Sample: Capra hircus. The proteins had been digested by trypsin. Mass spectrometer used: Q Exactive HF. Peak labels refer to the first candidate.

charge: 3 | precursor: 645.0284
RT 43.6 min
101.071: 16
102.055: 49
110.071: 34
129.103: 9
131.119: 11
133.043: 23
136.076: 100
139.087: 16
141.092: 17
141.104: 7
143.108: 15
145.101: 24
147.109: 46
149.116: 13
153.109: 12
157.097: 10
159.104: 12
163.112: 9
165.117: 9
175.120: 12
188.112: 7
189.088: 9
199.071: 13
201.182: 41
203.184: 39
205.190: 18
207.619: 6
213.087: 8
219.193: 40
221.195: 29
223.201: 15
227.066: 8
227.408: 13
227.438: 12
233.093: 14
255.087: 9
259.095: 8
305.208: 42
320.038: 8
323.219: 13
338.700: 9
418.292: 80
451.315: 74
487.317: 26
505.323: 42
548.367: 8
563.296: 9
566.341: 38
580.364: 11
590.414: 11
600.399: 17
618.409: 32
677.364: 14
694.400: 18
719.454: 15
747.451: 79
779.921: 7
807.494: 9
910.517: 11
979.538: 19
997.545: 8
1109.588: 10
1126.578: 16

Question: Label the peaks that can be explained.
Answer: {"451.315": "y1 +K(+304.21)", "566.341": "y2 +D", "694.400": "y3 +Q", "418.292": "b1 +(+304.21)-I", "505.323": "b2 +S", "618.409": "b3 +L", "747.451": "b4 +E", "910.517": "b5 +Y", "997.545": "b6 +S", "1126.578": "b7 +E", "677.364": "y3-NH3", "338.700": "y3-H2O^2", "487.317": "b2-H2O", "600.399": "b3-H2O", "979.538": "b6-H2O", "590.414": "a3", "719.454": "a4", "101.071": "Imm-Q", "102.055": "Imm-E", "136.076": "Imm-Y", "305.208": "whole tag"}

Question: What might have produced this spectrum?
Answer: (+304.21)-ISLEYSELQDK(+304.21) (99%)